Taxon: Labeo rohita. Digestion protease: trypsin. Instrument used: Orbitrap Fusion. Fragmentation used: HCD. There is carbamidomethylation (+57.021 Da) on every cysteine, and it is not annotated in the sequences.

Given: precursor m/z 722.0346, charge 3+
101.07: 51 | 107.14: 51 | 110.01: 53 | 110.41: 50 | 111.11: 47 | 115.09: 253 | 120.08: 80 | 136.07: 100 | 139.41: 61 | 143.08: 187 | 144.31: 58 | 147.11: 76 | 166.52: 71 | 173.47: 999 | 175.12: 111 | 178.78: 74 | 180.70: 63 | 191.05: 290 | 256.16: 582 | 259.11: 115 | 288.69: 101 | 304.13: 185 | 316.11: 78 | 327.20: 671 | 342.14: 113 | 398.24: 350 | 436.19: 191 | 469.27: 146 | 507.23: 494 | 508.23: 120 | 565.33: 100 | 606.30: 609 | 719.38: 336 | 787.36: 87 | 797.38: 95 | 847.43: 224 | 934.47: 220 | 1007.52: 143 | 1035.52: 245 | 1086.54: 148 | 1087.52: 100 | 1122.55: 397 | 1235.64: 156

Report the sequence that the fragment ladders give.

The neutral mass is 2163.082 Da for the 3+ precursor at m/z 722.0346.

From the C-terminus, the y series, with water plus one proton (19.018) as its origin:
y1 175.12: +156.10 = R
y3 436.19: +261.07 = a gap that could be C(+57.02) + T, or M(+15.99) + N
y4 507.23: +71.04 = A
y5 606.30: +99.07 = V
y6 719.38: +113.08 = L/I
y7 847.43: +128.05 = Q
y8 934.47: +87.04 = S
y9 1035.52: +101.05 = T
y10 1122.55: +87.03 = S
y11 1235.64: +113.09 = L/I
Remaining mass between the last y ion and MH+: 928.45 = a stretch that the mass alone does not identify

Here is the b series, read from the N-terminus and starting from a proton (1.007):
b? 143.08: +142.07 = a mass that would fit A + A
b? 256.16: +113.08 = L/I
b? 327.20: +71.04 = A
b? 398.24: +71.04 = A
b? 469.27: +71.03 = A

Across the two ladders, b 469.27 to the complement of y 1235.64: 460.19 = a stretch that the mass alone does not identify

So far the sequence reads <142.07>LAAA<460.19>LSTSQLVA<261.07>R, with masses in place of the unread parts. L stands for leucine or isoleucine, which have the same mass.

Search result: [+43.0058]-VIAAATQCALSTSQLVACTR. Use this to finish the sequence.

142.07: [+43.0058]-V, 142.074 by calculation
460.19: TQC[+57.0215]A, 460.174 by calculation
261.07: C[+57.0215]T, 261.078 by calculation
Total: 2163.078 Da calculated, 2163.082 Da from the precursor.

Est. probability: 0.90
Fragment assignments:
327.20: b3
606.30: y5
256.16: b2
507.23: y4
1122.55: y10
398.24: b4
719.38: y6
115.09: a1
1035.52: y9
847.43: y7
934.47: y8
436.19: y3
143.08: b1
1235.64: y11
469.27: b5
175.12: y1
101.07: imm. Q